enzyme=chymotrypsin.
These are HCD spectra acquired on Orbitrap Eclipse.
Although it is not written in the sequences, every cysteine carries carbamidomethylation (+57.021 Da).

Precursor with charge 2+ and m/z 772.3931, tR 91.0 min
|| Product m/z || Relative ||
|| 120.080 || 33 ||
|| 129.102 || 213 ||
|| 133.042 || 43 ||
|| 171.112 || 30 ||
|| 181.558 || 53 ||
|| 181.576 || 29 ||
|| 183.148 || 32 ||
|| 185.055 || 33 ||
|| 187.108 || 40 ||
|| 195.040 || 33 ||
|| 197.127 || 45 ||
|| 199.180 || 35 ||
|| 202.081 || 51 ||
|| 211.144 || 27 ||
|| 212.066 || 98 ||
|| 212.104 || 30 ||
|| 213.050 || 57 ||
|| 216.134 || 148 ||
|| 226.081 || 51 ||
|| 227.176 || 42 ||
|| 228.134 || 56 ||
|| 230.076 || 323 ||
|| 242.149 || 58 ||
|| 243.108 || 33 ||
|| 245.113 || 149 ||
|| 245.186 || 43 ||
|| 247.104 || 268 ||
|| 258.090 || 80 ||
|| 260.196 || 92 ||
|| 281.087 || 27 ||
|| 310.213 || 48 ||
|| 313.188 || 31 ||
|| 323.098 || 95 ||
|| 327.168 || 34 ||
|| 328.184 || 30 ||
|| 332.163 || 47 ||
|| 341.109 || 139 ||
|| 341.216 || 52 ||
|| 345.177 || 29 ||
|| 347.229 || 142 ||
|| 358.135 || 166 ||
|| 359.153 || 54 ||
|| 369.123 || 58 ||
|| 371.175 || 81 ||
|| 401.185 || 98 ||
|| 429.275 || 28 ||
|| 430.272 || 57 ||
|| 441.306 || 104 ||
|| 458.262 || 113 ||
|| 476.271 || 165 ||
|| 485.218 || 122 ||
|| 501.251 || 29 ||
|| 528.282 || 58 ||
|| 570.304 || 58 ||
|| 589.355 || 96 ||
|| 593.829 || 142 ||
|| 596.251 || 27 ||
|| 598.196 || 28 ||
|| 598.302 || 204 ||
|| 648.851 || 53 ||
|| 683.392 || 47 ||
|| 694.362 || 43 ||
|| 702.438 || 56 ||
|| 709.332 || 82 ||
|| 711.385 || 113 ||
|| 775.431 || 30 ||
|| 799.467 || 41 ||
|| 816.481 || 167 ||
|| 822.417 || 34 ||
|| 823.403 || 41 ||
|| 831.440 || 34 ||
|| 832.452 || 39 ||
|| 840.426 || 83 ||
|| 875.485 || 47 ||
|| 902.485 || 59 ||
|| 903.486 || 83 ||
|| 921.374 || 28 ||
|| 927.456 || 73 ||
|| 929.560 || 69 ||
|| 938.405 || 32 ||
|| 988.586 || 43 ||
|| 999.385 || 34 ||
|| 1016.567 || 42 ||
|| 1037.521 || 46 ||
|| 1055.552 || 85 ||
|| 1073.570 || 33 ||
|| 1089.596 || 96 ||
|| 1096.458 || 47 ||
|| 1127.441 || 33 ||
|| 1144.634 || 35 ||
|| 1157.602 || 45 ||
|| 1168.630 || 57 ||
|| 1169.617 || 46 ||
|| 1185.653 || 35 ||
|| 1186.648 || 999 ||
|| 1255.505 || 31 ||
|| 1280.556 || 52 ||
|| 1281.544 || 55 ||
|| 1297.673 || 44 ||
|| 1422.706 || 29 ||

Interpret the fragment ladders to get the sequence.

Precursor at m/z 772.3931 and 2+, hence neutral mass 1542.772 Da.

Reading the y ions from the C-terminus, with water plus a proton (19.018) as the start:
y2 260.196: +241.178 = a gap, perhaps K + L/I
y3 347.229: +87.033 = S
y4 476.271: +129.042 = E
y5 589.355: +113.084 = L/I
y6 702.438: +113.083 = L/I
y7 816.481: +114.043 = N
y8 929.560: +113.079 = L/I
y9 1089.596: +160.036 = C(+57.02)
y10 1186.648: +97.052 = P
From the final y ion to the whole peptide (MH+): 357.13 = residues not identified by this step

Series: b; read from: N-terminus; start: a proton (1.007):
b2 230.076: +229.069 = a gap, perhaps D + N
b3 358.135: +128.059 = Q

Partial sequence: <gap 229.069>QPCLNLLES<gap 241.178>. L is written for L/I.

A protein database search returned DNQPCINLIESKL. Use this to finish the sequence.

229.069 Da is DN, whose residues add up to 229.070.
241.178 Da is KL, whose residues add up to 241.179.
The peptide's calculated mass is 1542.771 Da.

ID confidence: 0.99
Assigned peaks:
| m/z | ion |
|---|---|
| 133.042 | imm(C(cam)) |
| 199.180 | LI-CO internal |
| 202.081 | a2 |
| 212.066 | b2-H2O |
| 213.050 | b2-NH3 |
| 216.134 | SK internal |
| 227.176 | LI internal |
| 228.134 | IN internal |
| 230.076 | b2 |
| 243.108 | NQ internal |
| 258.090 | PC internal |
| 260.196 | y2 |
| 327.168 | ESK-H2O internal |
| 341.109 | b3-NH3 |
| 341.216 | INL internal |
| 345.177 | ESK internal |
| 347.229 | y3 |
| 358.135 | b3 |
| 371.175 | PCI internal |
| 458.262 | y4-H2O |
| 476.271 | y4 |
| 485.218 | PCIN internal |
| 501.251 | CINL internal |
| 589.355 | y5 |
| 593.829 | y10++ |
| 598.196 | b5-NH3 |
| 598.302 | PCINL internal |
| 648.851 | y11-H2O++ |
| 702.438 | y6 |
| 711.385 | PCINLI internal |
| 816.481 | y7 |
| 929.560 | y8 |
| 938.405 | b8-NH3 |
| 1089.596 | y9 |
| 1168.630 | y10-H2O |
| 1169.617 | y10-NH3 |
| 1186.648 | y10 |
| 1297.673 | y11-NH3 |